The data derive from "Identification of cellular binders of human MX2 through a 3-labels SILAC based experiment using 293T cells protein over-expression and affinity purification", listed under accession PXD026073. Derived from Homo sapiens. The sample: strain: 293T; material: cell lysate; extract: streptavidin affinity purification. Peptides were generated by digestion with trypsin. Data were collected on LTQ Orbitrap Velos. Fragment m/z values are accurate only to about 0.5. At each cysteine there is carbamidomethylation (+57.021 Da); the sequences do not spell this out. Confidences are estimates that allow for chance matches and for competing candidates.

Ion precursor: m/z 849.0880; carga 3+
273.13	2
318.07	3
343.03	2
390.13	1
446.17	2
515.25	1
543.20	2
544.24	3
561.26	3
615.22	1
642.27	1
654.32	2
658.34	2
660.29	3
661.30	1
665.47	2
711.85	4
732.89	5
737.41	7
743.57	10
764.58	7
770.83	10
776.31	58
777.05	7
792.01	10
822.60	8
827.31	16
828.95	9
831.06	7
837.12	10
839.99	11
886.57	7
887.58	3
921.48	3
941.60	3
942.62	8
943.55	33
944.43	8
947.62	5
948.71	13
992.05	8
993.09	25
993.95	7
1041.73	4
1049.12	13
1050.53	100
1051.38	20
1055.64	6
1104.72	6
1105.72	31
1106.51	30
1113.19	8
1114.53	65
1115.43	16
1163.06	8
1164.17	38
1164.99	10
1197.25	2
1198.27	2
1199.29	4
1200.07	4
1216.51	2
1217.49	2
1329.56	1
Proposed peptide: FAVQDVNDVLDLEWDQHLEQK(+4.03) (confident, 99%)
PTMs: a SILAC label on K21
Chemical formula: C113H165[2H]4N29O38
Precursor error: -0.5 ppm
Cleavages seen: 8 of 20
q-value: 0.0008
Protein: Nuclear pore complex protein Nup214 (NUP214, P35658)
Protein positions: 823-843
Taxon: Homo sapiens
Neutral mass: 2544.242 Da
Stretches of unproven order: F1-A2, V9-Q16, H17-K21
Matched peaks: 1050.53 -> y17++ | 1114.53 -> y18++ | 776.31 -> y19+++ | 1164.17 -> y19++ | 943.55 -> y15++ | 1105.72 -> y18-H2O++ | 993.09 -> y16++ | 743.57 -> y18+++ | 828.95 -> y13++ | 886.57 -> y14++ | 318.07 -> b3+ | 561.26 -> b5+ | 660.29 -> b6+ | 543.20 -> b5-H2O+ | 658.34 -> y5+